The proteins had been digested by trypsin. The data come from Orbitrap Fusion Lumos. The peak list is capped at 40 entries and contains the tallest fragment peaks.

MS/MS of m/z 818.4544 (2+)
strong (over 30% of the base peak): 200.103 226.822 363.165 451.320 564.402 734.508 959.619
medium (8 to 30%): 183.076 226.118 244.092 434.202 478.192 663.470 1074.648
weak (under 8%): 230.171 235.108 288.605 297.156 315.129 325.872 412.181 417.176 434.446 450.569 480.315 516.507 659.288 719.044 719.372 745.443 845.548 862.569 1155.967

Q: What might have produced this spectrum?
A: AQYAQDPQAVLK(+304.21) (0.99)

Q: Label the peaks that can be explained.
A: {"183.076": "b2-NH3", "200.103": "b2", "226.118": "int(PQ)", "235.108": "int(YA)", "244.092": "int(QD)", "297.156": "int(PQA)", "315.129": "int(AQD)", "363.165": "b3", "412.181": "int(AQDP)", "417.176": "b4-NH3", "434.202": "b4", "451.320": "y1", "478.192": "int(YAQD)", "480.315": "y6²⁺", "564.402": "y2", "663.470": "y3", "734.508": "y4", "845.548": "y5-NH3", "862.569": "y5", "959.619": "y6", "1074.648": "y7"}

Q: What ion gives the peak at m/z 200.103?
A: The ion observed at m/z 200.103 is b2. It represents the first 2 residues (AQ), charge 1+.

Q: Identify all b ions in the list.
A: b2, b3 and b4.

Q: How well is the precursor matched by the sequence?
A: Compared with the calculated m/z (818.4549), the error amounts to -0.6 ppm.